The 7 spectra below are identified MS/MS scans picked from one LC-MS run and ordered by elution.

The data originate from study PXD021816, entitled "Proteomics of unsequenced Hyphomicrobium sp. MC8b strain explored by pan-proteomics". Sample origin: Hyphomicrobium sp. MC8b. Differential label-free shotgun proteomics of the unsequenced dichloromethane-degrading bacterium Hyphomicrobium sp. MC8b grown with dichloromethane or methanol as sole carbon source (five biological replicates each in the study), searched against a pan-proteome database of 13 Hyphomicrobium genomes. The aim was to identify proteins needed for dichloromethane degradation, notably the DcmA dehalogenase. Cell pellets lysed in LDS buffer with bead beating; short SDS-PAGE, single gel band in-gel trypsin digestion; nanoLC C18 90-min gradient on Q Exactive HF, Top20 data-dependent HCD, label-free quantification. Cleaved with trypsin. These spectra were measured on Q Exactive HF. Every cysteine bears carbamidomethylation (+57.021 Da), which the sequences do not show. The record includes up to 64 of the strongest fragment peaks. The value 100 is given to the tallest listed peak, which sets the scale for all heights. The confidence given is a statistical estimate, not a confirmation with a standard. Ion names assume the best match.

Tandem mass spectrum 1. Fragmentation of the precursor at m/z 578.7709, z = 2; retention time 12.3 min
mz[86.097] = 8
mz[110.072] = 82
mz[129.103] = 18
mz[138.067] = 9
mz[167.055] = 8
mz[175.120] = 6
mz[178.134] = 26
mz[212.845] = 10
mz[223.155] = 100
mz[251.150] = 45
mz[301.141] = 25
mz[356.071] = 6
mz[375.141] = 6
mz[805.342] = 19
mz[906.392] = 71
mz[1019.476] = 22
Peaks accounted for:
223.155: a2
110.072: imm. H
906.392: y8
251.150: b2
1019.476: y9
805.342: y7
86.097: imm. L/I
375.141: y3-NH3
175.120: y1
Suggested sequence: HITGCPVCGR
Confidence in the match: 90%
Chemical formula: C46H77N17O14S2; Bond coverage: 4 of 9

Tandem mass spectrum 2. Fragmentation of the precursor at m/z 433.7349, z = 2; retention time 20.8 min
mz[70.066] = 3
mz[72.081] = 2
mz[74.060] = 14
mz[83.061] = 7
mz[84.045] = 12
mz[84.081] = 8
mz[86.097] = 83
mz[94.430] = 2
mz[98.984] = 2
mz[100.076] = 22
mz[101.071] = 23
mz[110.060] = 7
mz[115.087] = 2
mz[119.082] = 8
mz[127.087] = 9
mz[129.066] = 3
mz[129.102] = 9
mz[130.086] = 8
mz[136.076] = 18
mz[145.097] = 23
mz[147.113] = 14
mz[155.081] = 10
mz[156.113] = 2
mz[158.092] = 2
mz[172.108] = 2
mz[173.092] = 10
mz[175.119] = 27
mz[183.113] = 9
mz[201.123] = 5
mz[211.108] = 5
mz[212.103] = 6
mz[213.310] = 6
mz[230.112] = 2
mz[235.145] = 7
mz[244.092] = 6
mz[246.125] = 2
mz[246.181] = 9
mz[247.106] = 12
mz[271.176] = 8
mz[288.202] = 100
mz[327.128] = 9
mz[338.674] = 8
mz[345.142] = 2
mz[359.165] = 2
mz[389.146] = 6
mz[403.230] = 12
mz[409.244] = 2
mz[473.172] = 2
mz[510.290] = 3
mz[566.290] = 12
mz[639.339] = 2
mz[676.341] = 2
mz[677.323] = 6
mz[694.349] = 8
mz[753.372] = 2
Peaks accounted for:
86.097: imm. L/I
136.076: imm. Y
74.060: imm. T
147.113: y1
84.045: imm. E-H2O
327.128: int. NET-H2O
129.102: y1-H2O
246.181: y2
130.086: y1-NH3
84.081: imm. K-NH3
211.108: b2-NH3
510.290: y4
409.244: y3
345.142: int. NET
72.081: imm. V
639.339: y5
753.372: y6
Suggested sequence: LNETYVK
Confidence in the match: 99%
Chemical formula: C39H63N9O13; Bond coverage: 6 of 6

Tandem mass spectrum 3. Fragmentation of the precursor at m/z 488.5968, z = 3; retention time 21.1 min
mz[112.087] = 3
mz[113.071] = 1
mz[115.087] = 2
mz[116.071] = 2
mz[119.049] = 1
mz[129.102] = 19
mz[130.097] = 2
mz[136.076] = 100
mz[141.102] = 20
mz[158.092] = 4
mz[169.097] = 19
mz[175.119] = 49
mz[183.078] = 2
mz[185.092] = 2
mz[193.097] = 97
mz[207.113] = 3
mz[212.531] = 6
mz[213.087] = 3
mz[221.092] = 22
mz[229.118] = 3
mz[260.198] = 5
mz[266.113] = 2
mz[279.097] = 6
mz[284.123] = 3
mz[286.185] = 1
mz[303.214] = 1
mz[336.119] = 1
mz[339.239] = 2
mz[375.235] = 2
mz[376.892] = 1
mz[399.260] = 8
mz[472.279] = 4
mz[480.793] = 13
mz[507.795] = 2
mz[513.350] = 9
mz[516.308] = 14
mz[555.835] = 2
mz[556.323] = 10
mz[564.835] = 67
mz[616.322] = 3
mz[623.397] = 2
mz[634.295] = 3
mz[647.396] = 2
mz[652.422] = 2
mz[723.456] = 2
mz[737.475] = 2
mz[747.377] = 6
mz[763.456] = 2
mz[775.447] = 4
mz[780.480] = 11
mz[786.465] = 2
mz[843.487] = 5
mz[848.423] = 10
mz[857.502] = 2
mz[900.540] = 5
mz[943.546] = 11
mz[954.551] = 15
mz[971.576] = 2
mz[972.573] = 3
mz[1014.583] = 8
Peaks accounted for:
136.076: imm. Y
193.097: a2
564.835: y10++
175.119: y1
221.092: b2
141.102: int. PA-CO
169.097: int. PA
516.308: y9++
480.793: y8++
780.480: y7-NH3
943.546: y8-NH3
556.323: y10-NH3++
513.350: y4
1014.583: y9-NH3
399.260: y7++
279.097: int. YD
472.279: y8-NH3++
158.092: y1-NH3
616.322: int. PAYGAR
213.087: int. DP
284.123: int. DPA
112.087: imm. R-NH3
507.795: y9-NH3++
185.092: int. DP-CO
339.239: int. PLK
652.422: y5-NH3
723.456: y6-NH3
303.214: y2
286.185: y2-NH3
376.892: y10+++
336.119: b3
Suggested sequence: GYDPAYGARPLKR
Confidence in the match: 99%
Chemical formula: C66H102N20O18; Bond coverage: 8 of 12

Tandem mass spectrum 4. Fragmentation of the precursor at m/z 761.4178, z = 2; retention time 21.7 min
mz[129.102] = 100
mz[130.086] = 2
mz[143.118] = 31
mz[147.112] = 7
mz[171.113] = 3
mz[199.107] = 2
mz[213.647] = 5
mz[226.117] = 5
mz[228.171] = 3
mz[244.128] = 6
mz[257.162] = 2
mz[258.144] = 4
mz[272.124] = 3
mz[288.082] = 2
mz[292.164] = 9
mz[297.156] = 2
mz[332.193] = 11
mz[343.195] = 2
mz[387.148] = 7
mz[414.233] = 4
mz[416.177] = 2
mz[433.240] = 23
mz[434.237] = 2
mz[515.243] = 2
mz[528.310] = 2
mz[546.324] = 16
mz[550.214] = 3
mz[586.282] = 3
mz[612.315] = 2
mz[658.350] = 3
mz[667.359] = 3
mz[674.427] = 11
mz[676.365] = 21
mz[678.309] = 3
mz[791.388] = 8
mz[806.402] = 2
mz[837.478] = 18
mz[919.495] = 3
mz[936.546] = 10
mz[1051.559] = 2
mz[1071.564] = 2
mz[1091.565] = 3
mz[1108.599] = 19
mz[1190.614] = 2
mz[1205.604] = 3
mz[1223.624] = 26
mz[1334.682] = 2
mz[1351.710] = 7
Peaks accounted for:
129.102: y1-H2O
143.118: a2
1223.624: y11
433.240: y4
676.365: y12++
1108.599: y10
837.478: y7
546.324: y5
332.193: y3
674.427: y6
936.546: y8
292.164: int. YK
1351.710: y12
147.112: y1
387.148: int. DGDV
244.128: int. KD
414.233: b4
258.144: y2-NH3
1205.604: y11-H2O
228.171: int. VK
586.282: b6
171.113: b2
272.124: int. GDV
667.359: y12-H2O++
1091.565: y10-NH3
416.177: int. KDGD
1334.682: y12-NH3
257.162: y2-H2O
343.195: int. VKD
528.310: y5-H2O
130.086: y1-NH3
1051.559: y9
1071.564: b10-H2O
288.082: int. DGD
612.315: y11++
Suggested sequence: AVKDGDVYKITGQK
Confidence in the match: 99%
Chemical formula: C67H112N18O22; Bond coverage: 11 of 13

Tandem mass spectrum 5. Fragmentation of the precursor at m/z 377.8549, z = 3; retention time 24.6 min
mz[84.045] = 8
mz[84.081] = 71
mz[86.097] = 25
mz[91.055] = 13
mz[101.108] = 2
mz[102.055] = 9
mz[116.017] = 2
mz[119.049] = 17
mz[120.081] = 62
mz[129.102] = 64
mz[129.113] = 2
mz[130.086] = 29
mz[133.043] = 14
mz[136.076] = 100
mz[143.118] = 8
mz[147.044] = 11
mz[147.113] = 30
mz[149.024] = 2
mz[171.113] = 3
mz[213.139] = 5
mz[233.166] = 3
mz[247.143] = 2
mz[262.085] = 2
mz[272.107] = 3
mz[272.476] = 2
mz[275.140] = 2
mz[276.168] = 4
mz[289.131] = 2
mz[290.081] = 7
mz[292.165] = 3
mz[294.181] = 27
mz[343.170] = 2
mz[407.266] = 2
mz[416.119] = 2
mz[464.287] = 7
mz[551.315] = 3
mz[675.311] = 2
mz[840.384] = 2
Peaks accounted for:
136.076: imm. Y
84.081: imm. K-NH3
129.102: y1-H2O
120.081: imm. F
147.113: y1
130.086: y1-NH3
294.181: y2
86.097: imm. L/I
133.043: imm. C(cam)
102.055: imm. E
143.118: int. GL-CO
84.045: imm. E-H2O
464.287: y4
290.081: int. CE
276.168: y2-H2O
551.315: y5
171.113: int. GL
292.165: b2
289.131: int. KC
101.108: imm. K
840.384: y7
275.140: b2-NH3
262.085: int. CE-CO
407.266: y3
Suggested sequence: YKCESGLFK
Confidence in the match: 99%
Chemical formula: C51H78N12O15S; Bond coverage: 6 of 8

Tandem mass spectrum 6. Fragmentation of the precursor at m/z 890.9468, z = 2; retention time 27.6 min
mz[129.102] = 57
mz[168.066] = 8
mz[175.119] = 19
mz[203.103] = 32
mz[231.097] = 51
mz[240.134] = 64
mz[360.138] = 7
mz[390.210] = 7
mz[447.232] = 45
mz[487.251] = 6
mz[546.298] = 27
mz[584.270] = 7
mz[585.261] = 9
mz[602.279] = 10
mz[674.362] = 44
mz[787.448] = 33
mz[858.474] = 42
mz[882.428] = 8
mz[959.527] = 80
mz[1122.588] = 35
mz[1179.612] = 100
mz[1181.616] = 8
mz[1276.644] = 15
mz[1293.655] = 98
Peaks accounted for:
1179.612: y12
1293.655: y13
959.527: y10
231.097: b2
447.232: y5
674.362: y7
858.474: y9
1122.588: y11
787.448: y8
203.103: a2
546.298: y6
175.119: y1
602.279: b5
882.428: parent-NH3++
390.210: y4
360.138: b3
584.270: b5-H2O
Suggested sequence: TEEKNGYTAIQVGGGTR
Confidence in the match: 99%
Chemical formula: C74H121N23O28; Bond coverage: 13 of 16

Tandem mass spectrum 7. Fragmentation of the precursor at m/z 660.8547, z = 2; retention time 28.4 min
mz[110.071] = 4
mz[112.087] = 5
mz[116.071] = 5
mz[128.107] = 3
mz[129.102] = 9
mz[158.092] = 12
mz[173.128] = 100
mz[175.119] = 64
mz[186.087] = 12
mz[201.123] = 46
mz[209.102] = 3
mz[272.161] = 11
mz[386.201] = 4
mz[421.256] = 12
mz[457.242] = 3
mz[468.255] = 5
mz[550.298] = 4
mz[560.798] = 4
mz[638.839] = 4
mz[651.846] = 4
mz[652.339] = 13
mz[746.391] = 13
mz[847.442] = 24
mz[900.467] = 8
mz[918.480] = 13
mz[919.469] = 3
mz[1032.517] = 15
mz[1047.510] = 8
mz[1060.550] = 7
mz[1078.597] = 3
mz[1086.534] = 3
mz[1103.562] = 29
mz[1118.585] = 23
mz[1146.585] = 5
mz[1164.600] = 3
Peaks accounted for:
173.128: a2
175.119: y1
201.123: b2
1103.562: y10-NH3
847.442: y7-NH3
1032.517: y9-NH3
652.339: parent-NH3++
746.391: y6-NH3
918.480: y8-NH3
158.092: y1-NH3
421.256: y3
186.087: int. AN
272.161: b3
900.467: b9
1047.510: b10
468.255: y8++
1146.585: b11
112.087: imm. R-NH3
651.846: parent-H2O++
550.298: y4
560.798: y10++
386.201: b4
457.242: b5
Suggested sequence: SIANATGREFVR
Confidence in the match: 99%
Chemical formula: C56H93N19O18; Bond coverage: 8 of 11